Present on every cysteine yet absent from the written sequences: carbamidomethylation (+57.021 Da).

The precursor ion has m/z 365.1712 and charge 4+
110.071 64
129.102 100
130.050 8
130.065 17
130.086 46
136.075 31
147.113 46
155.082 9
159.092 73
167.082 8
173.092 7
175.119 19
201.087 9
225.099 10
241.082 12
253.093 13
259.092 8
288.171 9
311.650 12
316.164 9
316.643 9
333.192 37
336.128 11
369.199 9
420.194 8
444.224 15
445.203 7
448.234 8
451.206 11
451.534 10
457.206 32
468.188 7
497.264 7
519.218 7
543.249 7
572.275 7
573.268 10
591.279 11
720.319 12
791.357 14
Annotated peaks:
- 147.113: y1
- 333.192: y2
- 591.279: y4
- 720.319: y5
- 791.357: y6
- 572.275: y9^2
- 420.194: y10^3
- 129.102: y1-H2O
- 130.086: y1-NH3
- 316.164: y2-NH3
- 444.224: y3-H2O
- 445.203: y3-NH3
- 573.268: y4-H2O
- 173.092: internal AE-CO
- 201.087: internal AE
- 225.099: internal HS
- 241.082: internal EE-H2O
- 253.093: internal DH
- 259.092: internal EE
- 110.071: immonium H
- 159.092: immonium W
Hits:
1. AQDHSKAEEEWK: very strong
Modified residues: none; Elemental formula: C62H92N18O23; Precursor error: -1.8 ppm; Matched intensity: 69%; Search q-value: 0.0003; Source protein: Nuclear mitotic apparatus protein 1 (Numa1, E9Q7G0); Location: 1195-1206; Order taken from the database: A1-Q2, H4-K6

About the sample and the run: The sample was taken from Mus musculus. The study asks how changes in global protein synthesis rates alter protein degradation and dilution rates in mammalian cells. It combines live-cell imaging and modelling with label-free proteomics of mouse fibroblasts (NIH/3T3) and mouse embryonic stem cells (CGR8) treated with cycloheximide or DMSO vehicle. The proteins underwent trypsin digestion. Instrument used: Orbitrap Exploris 480. Fragmentation used: HCD.